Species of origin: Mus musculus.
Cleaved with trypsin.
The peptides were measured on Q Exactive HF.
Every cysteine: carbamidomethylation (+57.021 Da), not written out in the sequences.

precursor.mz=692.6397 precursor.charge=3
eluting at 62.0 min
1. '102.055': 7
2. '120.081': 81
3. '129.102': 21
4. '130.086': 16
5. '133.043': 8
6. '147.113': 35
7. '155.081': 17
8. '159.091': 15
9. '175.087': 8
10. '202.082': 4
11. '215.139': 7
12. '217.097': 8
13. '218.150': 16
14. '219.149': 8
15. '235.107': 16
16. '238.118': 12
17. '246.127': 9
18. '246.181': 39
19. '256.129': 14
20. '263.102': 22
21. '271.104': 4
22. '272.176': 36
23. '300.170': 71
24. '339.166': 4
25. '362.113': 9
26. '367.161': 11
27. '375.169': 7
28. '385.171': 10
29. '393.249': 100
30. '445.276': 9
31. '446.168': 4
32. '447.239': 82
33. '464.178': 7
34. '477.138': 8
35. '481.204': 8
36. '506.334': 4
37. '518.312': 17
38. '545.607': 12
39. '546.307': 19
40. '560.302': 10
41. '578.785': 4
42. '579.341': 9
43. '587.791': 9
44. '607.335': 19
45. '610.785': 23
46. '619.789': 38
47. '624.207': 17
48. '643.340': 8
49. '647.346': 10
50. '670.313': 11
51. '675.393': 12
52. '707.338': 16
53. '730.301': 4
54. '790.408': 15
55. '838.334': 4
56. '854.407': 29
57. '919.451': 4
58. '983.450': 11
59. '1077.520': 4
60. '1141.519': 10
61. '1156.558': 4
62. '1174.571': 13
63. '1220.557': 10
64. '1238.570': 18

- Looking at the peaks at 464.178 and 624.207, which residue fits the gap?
  Subtraction gives 160.029, which matches the residue mass of cysteine (C) with carbamidomethylation (160.031).

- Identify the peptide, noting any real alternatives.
  FDSNCITPGTEFM(+15.99)DNLAK, almost certain, 99%

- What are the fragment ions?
  immonium E 102.055, immonium F 120.081, y1-H2O 129.102, y1-NH3 130.086, immonium C(cam) 133.043, y1 147.113, y2 218.150, a2 235.107, internal TPG-H2O 238.118, internal TPG 256.129, b2 263.102, internal SNC 362.113, internal CIT 375.169, internal PGTE 385.171, y4 445.276, b4-H2O 446.168, b4 464.178, internal DSNC 477.138, y5 560.302, y11-CH4SO 2+ 587.791, y11-H2O 2+ 610.785, y11 2+ 619.789, b5 624.207, y6-CH4SO 643.340, y12 2+ 670.313, y6 707.338, y7-CH4SO 790.408, b7 838.334, y7 854.407, y8-CH4SO 919.451, y8 983.450, y10-CH4SO 1077.520, y10 1141.519, y11-CH4SO 1174.571, y11-H2O 1220.557, y11 1238.570